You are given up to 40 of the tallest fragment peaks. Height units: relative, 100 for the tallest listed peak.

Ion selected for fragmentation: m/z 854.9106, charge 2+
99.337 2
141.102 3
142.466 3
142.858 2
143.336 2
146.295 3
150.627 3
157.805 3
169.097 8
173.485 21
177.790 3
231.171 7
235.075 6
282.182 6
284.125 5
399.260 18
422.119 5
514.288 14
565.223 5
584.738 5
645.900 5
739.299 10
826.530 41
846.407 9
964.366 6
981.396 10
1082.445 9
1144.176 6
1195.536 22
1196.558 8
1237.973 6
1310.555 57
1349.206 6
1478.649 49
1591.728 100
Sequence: SM[Oxidation]LDFENQTLDPAIV
Confidence in the match: 99%
Formula: C74H117N17O27S
Calculated mass: 1707.8026 Da
Share of listed intensity explained: 70%
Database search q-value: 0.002
Protein: Caprin-1 (CAPRIN1, Q14444)
Protein positions: 376-390
Precursor neutral mass: 1707.807 Da
Assigned peaks:
141.102,internal-PA-CO
169.097,internal-PA
231.171,y2
235.075,b2
282.182,internal-PAI
284.125,internal-DPA
399.260,y4
514.288,y5
739.299,b6
964.366,b8-NH3
981.396,b8
1082.445,b9
1195.536,b10
1310.555,b11
1478.649,b13
1591.728,b14

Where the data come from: This sample is of Homo sapiens origin. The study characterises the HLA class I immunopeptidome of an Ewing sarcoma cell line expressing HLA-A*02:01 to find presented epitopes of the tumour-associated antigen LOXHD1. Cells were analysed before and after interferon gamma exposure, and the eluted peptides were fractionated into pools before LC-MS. The workflow contained no protease digestion step. The mass spectrometer was Orbitrap Fusion.